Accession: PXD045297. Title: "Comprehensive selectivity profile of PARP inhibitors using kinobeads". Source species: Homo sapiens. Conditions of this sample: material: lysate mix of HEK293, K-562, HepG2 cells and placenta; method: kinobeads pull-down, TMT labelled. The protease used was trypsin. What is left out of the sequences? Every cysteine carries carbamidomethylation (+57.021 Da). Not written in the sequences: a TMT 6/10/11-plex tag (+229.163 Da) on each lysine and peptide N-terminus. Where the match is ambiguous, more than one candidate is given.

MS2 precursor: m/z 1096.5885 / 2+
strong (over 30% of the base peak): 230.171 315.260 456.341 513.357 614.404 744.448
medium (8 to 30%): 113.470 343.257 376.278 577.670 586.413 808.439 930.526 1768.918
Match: LLGTPTEEQWPSM(ox)TK
P(correct): 0.85
PTMs: oxidation on M13
Theoretical neutral mass: 2191.1601 Da
Bonds covered: 6 of 14
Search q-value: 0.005
From protein: Cyclin-dependent kinase 5 (CDK5, Q00535)
Location: 218-232
Organism: Homo sapiens
Peaks accounted for:
- 230.171: cleaved tag
- 744.448: y5-CH4SO
- 513.357: b3
- 614.404: b4
- 456.341: b2
- 315.260: a1
- 930.526: y6-CH4SO
- 343.257: b1
- 586.413: a4
- 808.439: y5
- 376.278: y1